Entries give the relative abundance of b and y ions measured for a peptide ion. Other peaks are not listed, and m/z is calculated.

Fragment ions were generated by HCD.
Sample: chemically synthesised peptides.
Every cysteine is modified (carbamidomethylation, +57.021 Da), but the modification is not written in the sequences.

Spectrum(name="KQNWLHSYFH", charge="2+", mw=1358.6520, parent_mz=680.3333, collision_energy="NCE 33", mz_values=[156.077,257.161,303.145,371.204,404.217,447.733,466.208,495.235,553.241,557.283,670.367,690.299,803.383,807.426,894.458,989.463,1057.521,1103.506,1204.590], intensity_values=[999,30,160,10,20,40,50,10,90,20,30,110,50,40,20,20,30,40,40], ann=["y1","b2","y2","b3","b6(2+)","b7(2+)","y3","y7(2+)","y4","b4","b5","y5","y6","b6","b7","y7","b8","y8","b9"])

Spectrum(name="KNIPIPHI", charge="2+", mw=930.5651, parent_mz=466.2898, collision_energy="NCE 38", mz_values=[132.102,243.145,269.161,356.229,366.214,453.282,479.298,566.366,576.350,663.419,689.434], intensity_values=[20,80,370,100,999,70,20,110,80,20,20], ann=["y1","b2","y2","b3","y3","b4","y4","b5","y5","b6","y6"])

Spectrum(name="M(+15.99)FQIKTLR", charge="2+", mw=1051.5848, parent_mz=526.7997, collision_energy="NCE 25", mz_values=[175.119,295.111,389.251,423.170,517.346,536.254,630.430,758.488], intensity_values=[333,333,666,666,999,333,999,999], ann=["y1","b2","y3","b3","y4","b4","y5","y6"])

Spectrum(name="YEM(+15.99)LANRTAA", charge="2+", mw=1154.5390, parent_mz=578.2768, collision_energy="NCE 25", mz_values=[161.092,262.140,293.113,418.241,432.224,440.149,447.711,496.745,498.234,532.284,533.753,553.233,603.321,624.270,716.405,738.313,863.440,894.414,992.483,995.461], intensity_values=[90,50,539,100,519,629,100,160,370,500,579,200,999,140,769,30,809,120,120,110], ann=["y2","y3","b2","y4","y8(2+)","b3","b7(2+)","y9(2+)","b8(2+)","y5","b9(2+)","b4","y6","b5","y7","b6","y8","b7","y9","b8"])

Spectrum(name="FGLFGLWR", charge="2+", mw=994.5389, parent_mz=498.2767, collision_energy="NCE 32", mz_values=[175.119,205.097,318.181,339.690,361.198,474.282,531.304,678.372,791.456,848.478], intensity_values=[90,320,170,20,80,60,719,999,240,549], ann=["y1","b2","b3","y5(2+)","y2","y3","y4","y5","y6","y7"])

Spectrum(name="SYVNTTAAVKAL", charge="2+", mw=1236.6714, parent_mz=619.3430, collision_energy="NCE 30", mz_values=[132.102,203.139,251.103,331.234,350.171,430.302,464.214,501.340,565.262,572.377,673.424,774.472,888.515,987.583], intensity_values=[10,20,999,90,200,20,40,20,50,20,180,140,240,130], ann=["y1","y2","b2","y3","b3","y4","b4","y5","b5","y6","y7","y8","y9","y10"])

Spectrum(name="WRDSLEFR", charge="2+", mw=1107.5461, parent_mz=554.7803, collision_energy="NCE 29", mz_values=[175.119,322.187,343.188,451.230,458.215,461.741,651.346,658.331,766.373,787.373,934.442], intensity_values=[220,999,140,20,110,30,160,80,270,879,130], ann=["y1","y2","b2","y3","b3","y7(2+)","y5","b5","y6","b6","b7"])

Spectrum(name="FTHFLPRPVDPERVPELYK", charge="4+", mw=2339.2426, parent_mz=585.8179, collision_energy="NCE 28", mz_values=[147.113,249.123,310.176,386.182,423.260,450.248,452.766,533.251,565.646,565.814,603.340,605.822,640.004,646.335,649.356,652.363,672.862,677.699,698.049,721.388,731.732,732.053,748.424,904.525,959.502,1016.044,1130.620], intensity_values=[100,50,30,70,30,20,20,30,50,999,40,410,60,40,70,240,20,80,340,40,80,130,10,10,20,20,10], ann=["y1","b2","y2","b3","y3","b7(2+)","y7(2+)","b4","y14(3+)","y9(2+)","y15(3+)","b10(2+)","b16(3+)","b5","y5","y16(3+)","y11(2+)","b17(3+)","y17(3+)","y12(2+)","y18(3+)","b18(3+)","y6","y7","b16(2+)","b17(2+)","y9"])

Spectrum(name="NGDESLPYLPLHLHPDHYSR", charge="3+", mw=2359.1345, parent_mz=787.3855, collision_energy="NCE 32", mz_values=[172.072,175.119,262.151,287.099,416.141,456.210,503.173,562.273,616.257,637.823,686.349,742.891,774.353,824.423,842.428,872.950,911.412,929.492,973.008,1024.496,1037.529,1095.042,1161.555,1274.639,1371.692,1484.776], intensity_values=[230,70,30,220,90,60,80,569,50,40,769,230,629,90,20,999,450,80,80,210,50,20,190,50,410,20], ann=["b2","y1","y2","b3","b4","y7(2+)","b5","y4","b6","y10(2+)","y11(2+)","y12(2+)","y6","y13(2+)","b15(2+)","y14(2+)","y7","y15(2+)","y16(2+)","y8","y17(2+)","y18(2+)","y9","y10","y11","y12"])

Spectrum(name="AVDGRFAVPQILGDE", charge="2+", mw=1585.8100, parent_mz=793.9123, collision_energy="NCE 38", mz_values=[148.060,171.113,263.087,286.140,320.109,359.188,408.722,433.193,457.248,499.262,521.277,546.277,577.819,646.331,717.368,771.388,816.436,1041.548,1154.632,1267.716,1324.737], intensity_values=[284,79,238,193,125,23,23,125,68,136,57,45,34,102,431,91,999,488,114,23,11], ann=["y1","b2","y2","b3","y3","b7(2+)","b8(2+)","y4","b9(2+)","b5","b10(2+)","y5","b11(2+)","b6","b7","y7","b8","b10","b11","b12","b13"])

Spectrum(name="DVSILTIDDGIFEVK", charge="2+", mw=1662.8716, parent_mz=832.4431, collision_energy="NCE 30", mz_values=[147.113,215.103,246.181,302.135,375.224,415.219,518.271,522.292,528.303,629.350,635.376,692.398,807.425,922.452,972.488,1035.536,1136.583,1249.667,1362.751,1449.784], intensity_values=[80,350,150,509,100,240,20,280,80,60,20,260,210,549,20,460,999,649,50,80], ann=["y1","b2","y2","b3","y3","b4","y9(2+)","y4","b5","b6","y5","y6","y7","y8","b9","y9","y10","y11","y12","y13"])

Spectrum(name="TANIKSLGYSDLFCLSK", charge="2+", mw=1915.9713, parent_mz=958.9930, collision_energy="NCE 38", mz_values=[147.113,173.092,234.145,287.135,347.229,400.219,507.260,528.314,615.346,654.328,767.412,882.439,969.471,1132.534,1150.574,1189.556,1263.658,1302.640,1389.672,1517.767], intensity_values=[150,559,420,999,190,170,430,40,140,310,150,50,110,90,80,170,50,70,130,60], ann=["y1","b2","y2","b3","y3","b4","y4","b5","b6","y5","y6","y7","y8","y9","b11","y10","b12","y11","y12","y13"])

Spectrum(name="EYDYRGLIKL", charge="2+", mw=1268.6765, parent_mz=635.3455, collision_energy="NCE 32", mz_values=[132.102,260.197,431.779,569.798,727.305,862.551,897.410,977.578,1010.494,1138.589], intensity_values=[210,639,110,70,50,110,599,210,999,80], ann=["y1","y2","y7(2+)","b9(2+)","b5","y7","b7","y8","b8","b9"])

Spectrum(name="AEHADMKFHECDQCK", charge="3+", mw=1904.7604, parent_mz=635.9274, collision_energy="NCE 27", mz_values=[147.113,201.087,338.146,409.183,435.202,488.684,524.210,534.240,562.218,598.761,691.786,710.260,736.290,749.300,784.818,800.319,839.302,853.348,880.335,976.361], intensity_values=[79,79,368,131,184,210,158,184,158,53,289,105,316,447,999,53,237,473,131,53], ann=["y1","b2","b3","b4","y3","y7(2+)","b5","b9(2+)","y8(2+)","b10(2+)","y10(2+)","y5","b12(2+)","y11(2+)","y12(2+)","b13(2+)","y6","y13(2+)","b14(2+)","y7"])